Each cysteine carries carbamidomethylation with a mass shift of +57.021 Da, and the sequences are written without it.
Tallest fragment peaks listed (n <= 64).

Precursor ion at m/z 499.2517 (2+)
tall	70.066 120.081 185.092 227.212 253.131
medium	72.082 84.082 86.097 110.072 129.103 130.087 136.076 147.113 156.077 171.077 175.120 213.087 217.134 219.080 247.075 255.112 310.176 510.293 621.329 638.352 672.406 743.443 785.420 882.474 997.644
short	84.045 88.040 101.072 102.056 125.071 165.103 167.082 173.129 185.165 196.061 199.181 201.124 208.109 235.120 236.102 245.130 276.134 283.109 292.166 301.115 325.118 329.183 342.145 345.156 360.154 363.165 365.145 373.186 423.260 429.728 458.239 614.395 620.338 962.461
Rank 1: DPFQSIYK (confidence 99%)
Modifications: none | Elemental formula: C47H68N10O14 | Matched intensity: 58% | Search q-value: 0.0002 | Source protein: Nitrite reductase [NAD(P)H] (SMACR_03842, A0A8S9A529) | Position in protein: 221-228 | Protein's organism: Sordaria macrospora | Order not fixed by the main ion series: none
Ions assigned: y1 (147.113), y2 (310.176), y3 (423.260), y4 (510.293), y5 (638.352), y6 (785.420), y7 (882.474), b2 (213.087), b3 (360.154), y1-18 (129.103), y1-17 (130.087), y2-18 (292.166), y5-18 (620.338), y5-17 (621.329), b3-18 (342.145), a1 (88.040), a2 (185.092), internal SI-28 (173.129), internal SI (201.124), internal PF-28 (217.134), internal PF (245.130), internal FQ (276.134), internal QSI (329.183), internal FQS-18 (345.156), internal FQS (363.165), internal PFQ (373.186), imm. P (70.066), imm. Q-17 (84.045), imm. K-17 (84.082), imm. L/I (86.097), imm. Q (101.072), imm. F (120.081), imm. Y (136.076)

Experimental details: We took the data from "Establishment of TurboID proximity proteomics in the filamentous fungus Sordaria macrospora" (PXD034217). Source organism: Sordaria macrospora. Experimental condition: material: mycelium; medium: Sordaria Westergaard's medium with 50 nM biotin and 40 mg/L arginine; time: 4 days growth; treatment: biotin boost 10 µM, 30 min; extract: biotin affinity purification (Strep-Tactin). Proteins were cut into peptides with trypsin. Measurements were performed with Q Exactive HF as the instrument. Processing: isotope clusters collapsed and converted to charge 1; other peaks left as measured.